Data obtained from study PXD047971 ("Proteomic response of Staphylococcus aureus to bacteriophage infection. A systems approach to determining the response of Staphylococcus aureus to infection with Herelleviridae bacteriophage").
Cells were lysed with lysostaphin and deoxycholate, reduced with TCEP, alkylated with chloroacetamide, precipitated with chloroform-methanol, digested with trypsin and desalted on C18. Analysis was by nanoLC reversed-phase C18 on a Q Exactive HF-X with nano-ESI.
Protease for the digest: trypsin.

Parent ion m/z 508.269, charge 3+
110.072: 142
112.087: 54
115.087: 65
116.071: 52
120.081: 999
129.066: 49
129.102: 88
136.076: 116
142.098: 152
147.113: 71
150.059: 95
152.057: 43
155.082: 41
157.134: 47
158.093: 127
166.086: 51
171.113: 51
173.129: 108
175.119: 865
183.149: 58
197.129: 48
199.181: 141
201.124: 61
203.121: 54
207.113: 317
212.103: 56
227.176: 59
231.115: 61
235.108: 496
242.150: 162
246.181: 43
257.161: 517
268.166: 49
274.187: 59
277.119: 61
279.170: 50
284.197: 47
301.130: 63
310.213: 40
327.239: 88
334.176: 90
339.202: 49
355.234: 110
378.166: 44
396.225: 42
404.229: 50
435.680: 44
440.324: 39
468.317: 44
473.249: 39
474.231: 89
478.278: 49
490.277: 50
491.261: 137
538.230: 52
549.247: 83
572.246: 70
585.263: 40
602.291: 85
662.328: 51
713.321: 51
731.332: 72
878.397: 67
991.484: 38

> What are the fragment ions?
175.12,y(1)
538.23,y(4)
227.18,b(2)
284.20,b(3)
355.23,b(4)
468.32,b(5)
158.09,y(1)-NH3
474.23,y(4)-CH4SO
602.29,y(5)-CH4SO
731.33,y(6)-CH4SO
878.40,y(7)-CH4SO
991.48,y(8)-CH4SO
199.18,a(2)
327.24,a(4)
440.32,a(5)
242.15,internal LGA
112.09,imm R-NH3
120.08,imm F

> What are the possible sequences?
  ILGAILFEQTM[Oxidation]DR | 98%

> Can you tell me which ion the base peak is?
At m/z 120.081 the ion is imm F, which denotes the immonium ion of phenylalanine.

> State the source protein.
Fructose-bisphosphate aldolase class 1 (fda, P67472), residues 68 to 80.

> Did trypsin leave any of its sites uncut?
No missed sites.